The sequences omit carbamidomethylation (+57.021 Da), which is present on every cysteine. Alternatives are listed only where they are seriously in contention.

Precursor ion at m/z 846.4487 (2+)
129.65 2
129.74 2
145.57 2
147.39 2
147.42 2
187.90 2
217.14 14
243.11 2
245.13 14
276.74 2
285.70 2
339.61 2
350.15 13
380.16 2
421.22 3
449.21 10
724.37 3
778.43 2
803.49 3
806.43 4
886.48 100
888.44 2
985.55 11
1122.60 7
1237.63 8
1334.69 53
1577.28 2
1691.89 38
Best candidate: MLLPDHVPTQQVTGR
Confidence in the match: 0.90
Calculated mass: 1690.8825 Da | Explained intensity: 87% | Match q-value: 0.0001 | From protein: Uncharacterized protein LOC113505135 (LOC113505135, A0A7E5WSA1) | Residues: 224-238 | Measured neutral mass: 1690.883 Da | Order taken from the database: M1-L2, P8-R15
Fragment assignments: 217.14 a(2); 245.13 b(2); 350.15 int. PDH; 449.21 int. PDHV; 886.48 y(8); 985.55 y(9); 1122.60 y(10); 1237.63 y(11); 1334.69 y(12); 1691.89 parent

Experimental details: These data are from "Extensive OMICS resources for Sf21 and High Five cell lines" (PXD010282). Organisms in this study: Spodoptera frugiperda and Trichoplusia ni. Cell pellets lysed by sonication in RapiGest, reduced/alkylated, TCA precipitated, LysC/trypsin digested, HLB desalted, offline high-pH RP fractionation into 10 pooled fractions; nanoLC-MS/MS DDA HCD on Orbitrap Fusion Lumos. Conditions of this sample: strain: High Five; material: cells; extract: tryptic peptides, high pH reversed-phase prefractionated; method: MaxQuant Andromeda peak list, HCD FTMS. Cleavage enzyme: trypsin. Fragment m/z values are singly charged equivalents where a charge could be assigned, and as recorded otherwise.